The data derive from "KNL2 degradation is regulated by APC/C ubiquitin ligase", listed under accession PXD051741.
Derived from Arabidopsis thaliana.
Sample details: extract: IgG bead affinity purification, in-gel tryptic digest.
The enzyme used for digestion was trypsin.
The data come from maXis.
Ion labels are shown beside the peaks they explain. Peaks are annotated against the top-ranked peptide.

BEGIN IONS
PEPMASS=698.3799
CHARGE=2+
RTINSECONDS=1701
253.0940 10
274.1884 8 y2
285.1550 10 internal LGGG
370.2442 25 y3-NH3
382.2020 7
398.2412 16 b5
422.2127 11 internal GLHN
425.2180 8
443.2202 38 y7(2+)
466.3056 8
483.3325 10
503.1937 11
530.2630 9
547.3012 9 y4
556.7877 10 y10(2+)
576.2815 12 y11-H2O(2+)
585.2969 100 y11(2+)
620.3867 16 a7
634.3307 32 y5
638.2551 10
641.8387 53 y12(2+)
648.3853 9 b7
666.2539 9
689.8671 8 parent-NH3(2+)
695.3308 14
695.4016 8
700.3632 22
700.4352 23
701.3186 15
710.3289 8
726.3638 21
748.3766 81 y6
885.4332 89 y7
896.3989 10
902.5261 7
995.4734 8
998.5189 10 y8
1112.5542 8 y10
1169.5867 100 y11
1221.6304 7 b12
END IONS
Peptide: LLGGGLHNSC[Carbamidomethyl]IVR
Posterior probability: 99%
Modifications: carbamidomethylation on C10
Elemental formula: C59H102N20O17S
Monoisotopic mass: 1394.7453 Da
Error: -0.0 ppm
Matched intensity: 75%
Cleavages seen: 10 of 12
Protein match: T-complex protein 1 subunit theta (CCT8, Q94K05)
Residues: 210-222
Observed mass: 1394.745 Da